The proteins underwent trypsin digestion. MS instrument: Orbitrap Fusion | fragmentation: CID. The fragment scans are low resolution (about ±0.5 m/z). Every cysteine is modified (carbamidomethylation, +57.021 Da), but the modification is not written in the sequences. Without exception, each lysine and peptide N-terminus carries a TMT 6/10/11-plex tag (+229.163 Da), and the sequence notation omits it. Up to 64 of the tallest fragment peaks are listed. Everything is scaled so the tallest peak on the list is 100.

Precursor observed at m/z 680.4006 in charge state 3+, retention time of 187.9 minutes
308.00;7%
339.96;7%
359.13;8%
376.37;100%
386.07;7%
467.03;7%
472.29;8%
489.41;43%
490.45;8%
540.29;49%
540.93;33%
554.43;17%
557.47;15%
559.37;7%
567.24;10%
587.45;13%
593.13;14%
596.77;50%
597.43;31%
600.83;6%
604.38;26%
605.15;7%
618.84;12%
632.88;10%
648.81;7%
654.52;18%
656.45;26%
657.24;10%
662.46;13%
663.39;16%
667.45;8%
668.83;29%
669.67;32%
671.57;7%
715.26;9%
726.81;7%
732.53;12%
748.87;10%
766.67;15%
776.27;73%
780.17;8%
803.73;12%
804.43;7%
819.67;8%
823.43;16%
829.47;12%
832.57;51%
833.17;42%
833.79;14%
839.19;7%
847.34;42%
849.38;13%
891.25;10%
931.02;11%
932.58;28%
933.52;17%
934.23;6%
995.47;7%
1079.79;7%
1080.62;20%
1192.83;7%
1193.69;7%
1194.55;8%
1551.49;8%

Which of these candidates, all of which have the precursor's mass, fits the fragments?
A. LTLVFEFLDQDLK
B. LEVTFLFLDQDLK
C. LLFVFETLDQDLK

Option: A; peptide: LTLVFEFLDQDLK.

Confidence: 0.99
Fragment ions: y1 at 376.37, b6++ at 467.03, y2 at 489.41, y2 isotope at 490.45, b7++ at 540.29, y7++ at 554.43, b3 at 557.47, y3-NH3 at 587.45, b8++ at 596.77, y3 at 604.38, y8++ at 618.84, b9++ at 654.52, b4 at 656.45, y4 at 732.53, b11++ at 776.27, b12-H2O++ at 823.43, y5-H2O at 829.47, b12++ at 832.57, y5 at 847.34, y12++ at 849.38, b6 at 932.58, b6 isotope at 933.52, b7 at 1079.79, b8 at 1192.83